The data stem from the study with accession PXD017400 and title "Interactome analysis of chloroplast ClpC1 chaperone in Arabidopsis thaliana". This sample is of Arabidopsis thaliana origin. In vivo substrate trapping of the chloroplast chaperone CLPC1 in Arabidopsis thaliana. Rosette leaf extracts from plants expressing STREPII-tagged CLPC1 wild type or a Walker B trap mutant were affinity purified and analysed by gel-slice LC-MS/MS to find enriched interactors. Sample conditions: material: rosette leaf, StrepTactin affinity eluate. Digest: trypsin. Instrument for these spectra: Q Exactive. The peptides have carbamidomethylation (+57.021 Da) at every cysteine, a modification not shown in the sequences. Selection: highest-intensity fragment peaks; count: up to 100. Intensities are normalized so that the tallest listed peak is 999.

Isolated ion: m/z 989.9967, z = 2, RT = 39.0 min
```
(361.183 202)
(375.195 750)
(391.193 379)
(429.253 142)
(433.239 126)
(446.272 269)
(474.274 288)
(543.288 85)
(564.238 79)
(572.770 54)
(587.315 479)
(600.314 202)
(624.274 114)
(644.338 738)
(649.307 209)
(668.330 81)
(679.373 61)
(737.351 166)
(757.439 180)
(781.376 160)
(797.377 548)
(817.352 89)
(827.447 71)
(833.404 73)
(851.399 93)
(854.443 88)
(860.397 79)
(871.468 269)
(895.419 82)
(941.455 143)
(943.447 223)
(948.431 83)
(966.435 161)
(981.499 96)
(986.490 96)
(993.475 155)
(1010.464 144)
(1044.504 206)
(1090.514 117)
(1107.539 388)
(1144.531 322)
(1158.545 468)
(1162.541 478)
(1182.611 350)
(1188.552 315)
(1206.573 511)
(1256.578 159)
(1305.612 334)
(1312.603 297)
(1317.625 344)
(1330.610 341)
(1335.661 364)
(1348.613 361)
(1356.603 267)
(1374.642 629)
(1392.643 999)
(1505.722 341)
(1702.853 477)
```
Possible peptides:
- IFNVLGEPVDNLGPVDTR with an aluminium ion in place of three protons (+23.958 Da); the site is not settled 0.90
Protein: ATP synthase subunit beta, chloroplastic (atpB, P19366) | Protein positions: 110-127 | Protein's organism: Arabidopsis thaliana | Neutral mass: 1977.979 Da
Matched peaks: 1392.643 = y(13), 375.195 = b(3), 644.338 = y(6), 1374.642 = b(13)-H2O, 797.377 = b(7), 587.315 = y(5), 391.193 = y(3), 1335.661 = b(12), 1182.611 = y(11), 1317.625 = b(12)-H2O, 1505.722 = y(14), 474.274 = b(4), 871.468 = y(8), 1090.514 = b(10)-H2O, 986.490 = y(9), 981.499 = precursor-NH3^2, 851.399 = y(16)-NH3^2, 854.443 = y(8)-NH3, 543.288 = y(10)^2